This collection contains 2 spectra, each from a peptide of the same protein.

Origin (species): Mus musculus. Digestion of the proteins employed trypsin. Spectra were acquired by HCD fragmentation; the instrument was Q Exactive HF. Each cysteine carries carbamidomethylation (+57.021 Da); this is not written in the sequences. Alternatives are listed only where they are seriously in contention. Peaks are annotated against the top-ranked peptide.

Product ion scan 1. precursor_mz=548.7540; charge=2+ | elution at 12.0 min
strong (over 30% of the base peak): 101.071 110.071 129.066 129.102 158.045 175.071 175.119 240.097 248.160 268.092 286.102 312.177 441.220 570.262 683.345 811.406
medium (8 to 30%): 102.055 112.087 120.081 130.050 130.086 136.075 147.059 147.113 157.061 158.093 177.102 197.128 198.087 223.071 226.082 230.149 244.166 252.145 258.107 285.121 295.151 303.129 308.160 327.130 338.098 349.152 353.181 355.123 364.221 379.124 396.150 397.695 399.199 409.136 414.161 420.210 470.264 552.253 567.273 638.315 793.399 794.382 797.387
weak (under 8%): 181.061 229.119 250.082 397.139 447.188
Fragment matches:
| m/z | ion |
|---|---|
| 175.119 | y1 +R |
| 312.177 | y2 +H |
| 441.220 | y3 +E |
| 570.262 | y4 +E |
| 683.345 | y5 +I |
| 811.406 | y6 +Q |
| 158.045 | b1 +[Formyl]-E |
| 286.102 | b2 +Q |
| 414.161 | b3 +Q |
| 158.093 | y1-NH3 |
| 295.151 | y2-NH3 |
| 552.253 | y4-H2O |
| 793.399 | y6-H2O |
| 794.382 | y6-NH3 |
| 397.695 | y6-NH3^2 |
| 268.092 | b2-H2O |
| 396.150 | b3-H2O |
| 397.139 | b3-NH3 |
| 130.050 | a1 |
| 258.107 | a2 |
| 101.071 | Q immonium |
| 102.055 | E immonium |
| 110.071 | H immonium |
| 112.087 | R-NH3 immonium |
Proposed sequence: [Formyl]-EQQIEEHR
Reliability: probable

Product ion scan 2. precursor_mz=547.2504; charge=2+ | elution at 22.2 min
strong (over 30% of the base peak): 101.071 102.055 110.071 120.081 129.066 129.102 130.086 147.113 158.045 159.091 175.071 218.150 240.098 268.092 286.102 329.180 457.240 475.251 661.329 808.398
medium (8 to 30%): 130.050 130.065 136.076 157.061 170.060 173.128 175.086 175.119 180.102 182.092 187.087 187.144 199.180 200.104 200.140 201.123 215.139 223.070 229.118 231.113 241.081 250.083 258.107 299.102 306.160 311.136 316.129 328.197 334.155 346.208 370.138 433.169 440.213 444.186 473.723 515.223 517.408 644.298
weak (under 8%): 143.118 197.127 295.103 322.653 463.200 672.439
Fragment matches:
| m/z | ion |
|---|---|
| 147.113 | y1 +K |
| 218.150 | y2 +A |
| 346.208 | y3 +Q |
| 475.251 | y4 +E |
| 661.329 | y5 +W |
| 808.398 | y6 +F |
| 158.045 | b1 +[Formyl]-E |
| 286.102 | b2 +Q |
| 433.169 | b3 +F |
| 129.102 | y1-H2O |
| 130.086 | y1-NH3 |
| 200.140 | y2-H2O |
| 201.123 | y2-NH3 |
| 328.197 | y3-H2O |
| 329.180 | y3-NH3 |
| 457.240 | y4-H2O |
| 644.298 | y5-NH3 |
| 322.653 | y5-NH3^2 |
| 268.092 | b2-H2O |
| 130.050 | a1 |
| 258.107 | a2 |
| 200.104 | int QA |
| 306.160 | int FW-CO |
| 316.129 | int WE |
| 334.155 | int FW |
| 444.186 | int WEQ |
| 463.200 | int FWE |
| 515.223 | int WEQA |
| 101.071 | Q immonium |
| 102.055 | E immonium |
| 120.081 | F immonium |
| 159.091 | W immonium |
Proposed sequence: [Formyl]-EQFWEQAK
Reliability: probable

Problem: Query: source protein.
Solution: Drebrin (Dbn1, Q9QXS6).

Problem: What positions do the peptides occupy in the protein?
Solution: EQFWEQAK (178-185), EQQIEEHR (229-236).

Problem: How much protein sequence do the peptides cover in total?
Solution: 16 of 706 residues; coverage 2%.